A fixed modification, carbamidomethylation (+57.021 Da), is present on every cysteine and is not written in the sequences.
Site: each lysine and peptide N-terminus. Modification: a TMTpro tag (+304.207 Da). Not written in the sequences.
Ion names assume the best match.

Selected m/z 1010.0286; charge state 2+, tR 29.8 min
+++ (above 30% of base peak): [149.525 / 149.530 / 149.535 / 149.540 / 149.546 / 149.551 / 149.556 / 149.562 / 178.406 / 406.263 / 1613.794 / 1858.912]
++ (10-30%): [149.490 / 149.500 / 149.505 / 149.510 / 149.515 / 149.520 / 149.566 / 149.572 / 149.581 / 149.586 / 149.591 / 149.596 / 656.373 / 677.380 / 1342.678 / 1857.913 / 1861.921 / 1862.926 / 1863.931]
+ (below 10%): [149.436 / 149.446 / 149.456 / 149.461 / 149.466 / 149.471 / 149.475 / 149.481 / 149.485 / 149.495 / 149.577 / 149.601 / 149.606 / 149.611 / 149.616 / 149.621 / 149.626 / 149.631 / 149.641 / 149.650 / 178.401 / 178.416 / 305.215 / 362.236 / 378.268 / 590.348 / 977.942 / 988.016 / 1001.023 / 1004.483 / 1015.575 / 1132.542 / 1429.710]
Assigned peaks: y6 at 656.373 | y9 at 1004.483 | y10 at 1132.542 | y12 at 1342.678 | y13 at 1429.710 | y15 at 1613.794 | b1 at 406.263 | b3 at 590.348 | b4 at 677.380 | b7 at 1015.575 | a1 at 378.268 | precursor-18^2 at 1001.023 | cleaved tag at 305.215
Assignment: TPSSPLQSCTPSLSPR
Certainty: good, 90%
Runners-up: n/a
Modified residues: only the fixed ones | Monoisotopic mass: 2018.0427 Da | Share of listed intensity explained: 20% | Taxon: Homo sapiens | Residues whose order the peaks leave open: P2-S3, P5-L6, S8-T10, P11-R16

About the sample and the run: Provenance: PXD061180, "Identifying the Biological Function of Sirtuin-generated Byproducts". The sample was taken from Homo sapiens. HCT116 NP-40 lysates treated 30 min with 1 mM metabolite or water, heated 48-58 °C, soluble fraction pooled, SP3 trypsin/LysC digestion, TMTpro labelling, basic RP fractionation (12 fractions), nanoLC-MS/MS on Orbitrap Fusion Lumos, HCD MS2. Sample details: strain: HCT116; material: cell lysate; extract: soluble fraction after 48-58 °C heat gradient; multiplexed treatments: water control, O-acetyl-ADP-ribose, ADP-ribose, nicotinamide, NAD, AMP (1 mM each). Peptides were generated by digestion with trypsin. Tandem mass spectra were obtained on Orbitrap Fusion Lumos by means of HCD fragmentation.